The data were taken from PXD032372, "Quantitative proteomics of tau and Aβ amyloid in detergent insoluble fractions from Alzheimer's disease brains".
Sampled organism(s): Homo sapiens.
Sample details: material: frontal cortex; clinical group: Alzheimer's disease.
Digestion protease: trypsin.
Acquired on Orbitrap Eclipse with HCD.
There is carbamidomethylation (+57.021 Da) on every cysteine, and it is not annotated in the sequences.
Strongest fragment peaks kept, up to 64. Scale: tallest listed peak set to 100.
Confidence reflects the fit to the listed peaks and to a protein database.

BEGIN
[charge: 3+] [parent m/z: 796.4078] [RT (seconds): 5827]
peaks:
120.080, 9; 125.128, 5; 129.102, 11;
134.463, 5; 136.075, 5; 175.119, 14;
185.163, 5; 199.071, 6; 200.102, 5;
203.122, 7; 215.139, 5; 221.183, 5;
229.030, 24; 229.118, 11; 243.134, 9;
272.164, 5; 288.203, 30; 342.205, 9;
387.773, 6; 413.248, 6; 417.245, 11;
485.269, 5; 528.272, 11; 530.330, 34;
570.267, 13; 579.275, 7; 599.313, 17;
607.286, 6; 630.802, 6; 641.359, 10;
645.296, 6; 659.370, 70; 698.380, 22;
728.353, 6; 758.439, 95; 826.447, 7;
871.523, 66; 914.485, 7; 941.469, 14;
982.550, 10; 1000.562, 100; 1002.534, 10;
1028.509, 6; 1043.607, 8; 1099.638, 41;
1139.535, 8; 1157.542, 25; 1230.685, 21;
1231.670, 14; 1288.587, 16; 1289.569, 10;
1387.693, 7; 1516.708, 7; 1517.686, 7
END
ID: VNKADAVQDSEMVELVELEIR [99%]
Modified residues: none
Monoisotopic mass: 2386.2050 Da
Precursor error: -1.4 ppm
Bonds covered: 17 of 20
Protein match: Elongation factor Tu, mitochondrial (TUFM, P49411)
Location: 183-203
Protein's organism: Homo sapiens
Precursor neutral mass: 2386.202 Da
Peptide ends: one end was not made by the enzyme
Order taken from the database: V1-A4
Ion assignments: 1000.56 [y8] | 758.44 [y6] | 659.37 [y5] | 871.52 [y7] | 1099.64 [y9] | 530.33 [y4] | 288.20 [y2] | 1157.54 [b11] | 698.38 [b7] | 1230.69 [y10] | 599.31 [b6] | 1288.59 [b12] | 175.12 [y1] | 941.47 [b9] | 570.27 [b11-H2O(2+)] | 229.12 [int VE] | 417.25 [y3] | 528.27 [b5] | 641.36 [y5-H2O] | 982.55 [y8-H2O] | 243.13 [int EL] | 1139.54 [b11-H2O] | 1516.71 [b14] | 826.45 [b8] | 579.28 [b11(2+)] | 413.25 [b4] | 1028.51 [b10] | 215.14 [int EL-CO]